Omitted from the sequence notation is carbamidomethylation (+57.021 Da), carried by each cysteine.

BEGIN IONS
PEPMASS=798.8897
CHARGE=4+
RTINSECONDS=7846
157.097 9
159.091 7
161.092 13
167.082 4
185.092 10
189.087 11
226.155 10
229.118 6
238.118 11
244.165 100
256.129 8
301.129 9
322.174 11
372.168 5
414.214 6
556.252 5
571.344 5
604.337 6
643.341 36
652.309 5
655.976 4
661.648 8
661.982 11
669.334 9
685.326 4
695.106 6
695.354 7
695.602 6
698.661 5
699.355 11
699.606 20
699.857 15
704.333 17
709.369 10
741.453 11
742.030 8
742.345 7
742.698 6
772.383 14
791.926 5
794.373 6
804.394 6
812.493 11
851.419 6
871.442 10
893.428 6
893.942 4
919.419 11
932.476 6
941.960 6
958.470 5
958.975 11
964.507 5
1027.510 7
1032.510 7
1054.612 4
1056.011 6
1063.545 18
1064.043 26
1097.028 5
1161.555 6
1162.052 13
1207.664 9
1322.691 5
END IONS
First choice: EVVKEENVGDFTLHYGVFEEVEPEELR 0.90
Modified residues: none; Monoisotopic mass: 3191.5299 Da; Mass error: -0.1 ppm; Explained intensity: 18%; Backbone bonds with an ion: 7 of 26; Protein's organism: Aquifex aeolicus; Residues whose order the peaks leave open: E1-V2, V3-V17, P23-R27
Peak identities:
643.341,y5
322.174,y5 2+
772.383,y6
871.442,y7
229.118,b2
958.975,b17 2+
1032.510,b18 2+
1097.028,b19 2+
1161.555,b20 2+
1162.052,b20 2+ isotope

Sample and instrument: Material from Aquifex aeolicus was analysed. Experimental condition: strain: VF5; material: cells; medium: SME mineral medium with H2/CO2 and thiosulfate; time: late exponential phase; extract: soluble fraction. Protease: trypsin. Which instrument and fragmentation? Q Exactive and HCD.